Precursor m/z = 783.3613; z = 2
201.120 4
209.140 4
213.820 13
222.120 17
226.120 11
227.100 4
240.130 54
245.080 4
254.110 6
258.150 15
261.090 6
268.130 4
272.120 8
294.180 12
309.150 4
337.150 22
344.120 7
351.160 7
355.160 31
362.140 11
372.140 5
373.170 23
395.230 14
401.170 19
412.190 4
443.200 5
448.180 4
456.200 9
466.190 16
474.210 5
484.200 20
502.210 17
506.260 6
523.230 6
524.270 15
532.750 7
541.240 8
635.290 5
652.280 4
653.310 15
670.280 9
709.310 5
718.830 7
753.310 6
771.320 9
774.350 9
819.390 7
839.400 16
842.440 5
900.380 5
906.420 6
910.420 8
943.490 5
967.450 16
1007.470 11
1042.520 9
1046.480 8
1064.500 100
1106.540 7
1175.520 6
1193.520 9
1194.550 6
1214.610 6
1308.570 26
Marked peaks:
| m/z | ion |
|---|---|
| 294.180 | y2 +FK |
| 395.230 | y3 +T |
| 524.270 | y4 +E |
| 653.310 | y5 +E |
| 839.400 | y6 +W |
| 910.420 | y7 +A |
| 967.450 | y8 +G |
| 1064.500 | y9 +P |
| 532.750 | y9²⁺ |
| 1308.570 | y11 +DE |
| 718.830 | y12²⁺ +K |
| 258.150 | b2 +EK |
| 373.170 | b3 +D |
| 502.210 | b4 +E |
| 506.260 | y4-H2O |
| 1046.480 | y9-H2O |
| 1175.520 | y10-H2O |
| 240.130 | b2-H2O |
| 355.160 | b3-H2O |
| 484.200 | b4-H2O |
| 709.310 | b7-H2O |
| 774.350 | precursor-H2O²⁺ |
| 226.120 | internal PGA |
| 227.100 | internal EP |
| 541.240 | internal PGAWE |
| 670.280 | internal PGAWEE |
Match: EKDEPGAWEETFK [99%]
Modifications: none
Calculated monoisotopic mass: 1564.7046 Da
Precursor error: +2.2 ppm
Bond coverage: 11 of 12
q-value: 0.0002
Specificity: one end was not made by the enzyme
Stretches of unproven order: F12-K13

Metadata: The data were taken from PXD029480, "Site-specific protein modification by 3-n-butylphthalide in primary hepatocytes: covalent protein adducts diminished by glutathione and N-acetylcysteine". Species of origin: Rattus norvegicus. The study compares the hepatotoxicity of 3-n-butylphthalide and its major metabolites in primary human and rat hepatocytes, and maps covalent protein adducts formed by the reactive metabolite 3-OH-NBP. It also tests whether glutathione or N-acetylcysteine reduces these adducts. The single deposited run appears to be a control sample from rat hepatocytes. The digest was prepared with trypsin. The spectra were recorded on Q Exactive HF-X.